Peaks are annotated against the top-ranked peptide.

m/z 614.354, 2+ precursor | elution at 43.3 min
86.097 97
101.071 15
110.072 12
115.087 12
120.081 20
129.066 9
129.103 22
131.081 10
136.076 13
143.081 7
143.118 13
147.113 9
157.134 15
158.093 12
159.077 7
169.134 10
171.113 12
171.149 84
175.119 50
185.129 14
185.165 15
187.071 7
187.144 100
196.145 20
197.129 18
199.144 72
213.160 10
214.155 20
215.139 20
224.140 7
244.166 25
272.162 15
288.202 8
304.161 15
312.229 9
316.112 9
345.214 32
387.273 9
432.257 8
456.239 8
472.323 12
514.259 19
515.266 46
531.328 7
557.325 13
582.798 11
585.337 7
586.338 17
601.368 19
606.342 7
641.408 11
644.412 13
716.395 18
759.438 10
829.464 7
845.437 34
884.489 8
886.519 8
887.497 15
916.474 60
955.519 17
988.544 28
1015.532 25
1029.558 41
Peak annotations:
ion	m/z
y1 +R	175.119
y2 +I	288.202
y4 +AL	472.323
y5 +E	601.368
y6 +D	716.395
y7 +E	845.437
y8 +A	916.474
y9 +I	1029.558
b2 +VV	199.144
b3 +I	312.229
y1-NH3	158.093
a2	171.149
AED internal	316.112
immonium L/I	86.097
Likeliest peptide: VVIAEDEALIR
Confidence: 0.99
Modifications: none | Chemical formula: C54H94N14O18 | Calculated mass: 1226.6871 Da | Matched intensity: 40% | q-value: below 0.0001 | Neutral mass: 1226.693 Da | Residues whose order the peaks leave open: A8-L9
Apparently also in the isolation window: QITGADLVSAVR (2+, m/z 615.35): y4 432.257, y5 531.328, y6 644.412, y7 759.438, y9 887.497, y10 988.544

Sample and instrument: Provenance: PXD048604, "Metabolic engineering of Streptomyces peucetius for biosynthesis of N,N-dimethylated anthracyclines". The sample comes from Streptomyces peucetius subsp. caesius. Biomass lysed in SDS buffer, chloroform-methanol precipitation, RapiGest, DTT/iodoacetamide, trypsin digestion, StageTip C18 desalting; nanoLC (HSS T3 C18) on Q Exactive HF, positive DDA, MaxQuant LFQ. Digestion was done with trypsin. Instrument = Q Exactive HF; fragmentation = HCD.